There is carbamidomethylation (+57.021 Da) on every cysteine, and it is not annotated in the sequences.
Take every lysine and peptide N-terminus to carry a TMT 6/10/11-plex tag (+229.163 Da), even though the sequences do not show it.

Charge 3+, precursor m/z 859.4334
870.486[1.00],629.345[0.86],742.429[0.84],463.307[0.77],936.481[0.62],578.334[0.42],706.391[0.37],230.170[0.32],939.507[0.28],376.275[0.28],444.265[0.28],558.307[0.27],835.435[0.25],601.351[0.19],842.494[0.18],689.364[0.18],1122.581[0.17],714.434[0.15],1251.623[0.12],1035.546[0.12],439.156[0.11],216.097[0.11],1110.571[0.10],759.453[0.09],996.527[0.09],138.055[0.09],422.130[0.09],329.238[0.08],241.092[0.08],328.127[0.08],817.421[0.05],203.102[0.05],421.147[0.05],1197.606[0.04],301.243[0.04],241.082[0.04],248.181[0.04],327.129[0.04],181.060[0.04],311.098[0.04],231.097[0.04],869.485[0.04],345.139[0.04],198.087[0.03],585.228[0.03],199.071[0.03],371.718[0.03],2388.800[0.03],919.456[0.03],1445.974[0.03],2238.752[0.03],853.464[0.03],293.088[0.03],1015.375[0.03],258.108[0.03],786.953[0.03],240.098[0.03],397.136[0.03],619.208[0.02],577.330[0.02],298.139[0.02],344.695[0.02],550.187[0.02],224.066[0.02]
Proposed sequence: VDNALQS(-h2o)GNSQESVTEQDSK (0.90)
Elemental formula: C100[13C]8H176N28[15N]2O42
Precursor mass error: +0.6 ppm
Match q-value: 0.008
Fragment matches:
870.486[1.00] "b6",629.345[0.86] "b4",742.429[0.84] "b5",463.307[0.77] "y2",936.481[0.62] "y6",578.334[0.42] "y3",706.391[0.37] "y4",230.170[0.32] "intact tag",939.507[0.28] "b7",376.275[0.28] "y1",444.265[0.28] "b2",558.307[0.27] "b3",835.435[0.25] "y5",601.351[0.19] "a4",842.494[0.18] "a6",689.364[0.18] "y4-NH3",1122.581[0.17] "y8",714.434[0.15] "a5",1251.623[0.12] "y9",1035.546[0.12] "y7",439.156[0.11] "?",216.097[0.11] "int. SQ",1110.571[0.10] "b9",759.453[0.09] "?",996.527[0.09] "b8",138.055[0.09] "?",422.130[0.09] "?",329.238[0.08] "b1",241.092[0.08] "int. S(-h2o)GN",328.127[0.08] "int. S(-h2o)GNS",817.421[0.05] "y5-H2O",203.102[0.05] "int. TE-CO",421.147[0.05] "?",1197.606[0.04] "b10",301.243[0.04] "a1",241.082[0.04] "?",248.181[0.04] "?",327.129[0.04] "int. SQE-H2O",181.060[0.04] "?",311.098[0.04] "?",231.097[0.04] "int. TE",869.485[0.04] "?",345.139[0.04] "int. SQE",198.087[0.03] "int. QS(-h2o)",585.228[0.03] "?",199.071[0.03] "?",371.718[0.03] "?",2388.800[0.03] "?",919.456[0.03] "y6-NH3",1445.974[0.03] "?",2238.752[0.03] "?",853.464[0.03] "b6-NH3",293.088[0.03] "?",1015.375[0.03] "?",258.108[0.03] "int. QE",786.953[0.03] "?",240.098[0.03] "int. QE-H2O",397.136[0.03] "?",619.208[0.02] "?",577.330[0.02] "?",298.139[0.02] "?",344.695[0.02] "y4-H2O 2+",550.187[0.02] "?",224.066[0.02] "?"

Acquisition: Source organism: Homo sapiens. Sample conditions: material: lung tissue; clinical group: never-smoker lung adenocarcinoma without EGFR or ALK alteration; extract: tryptic peptides, high-pH reversed-phase fraction, global proteome; fraction: 20. Peptides were generated by digestion with trypsin. The peptide ions were fragmented by HCD; the mass spectrometer was Q Exactive.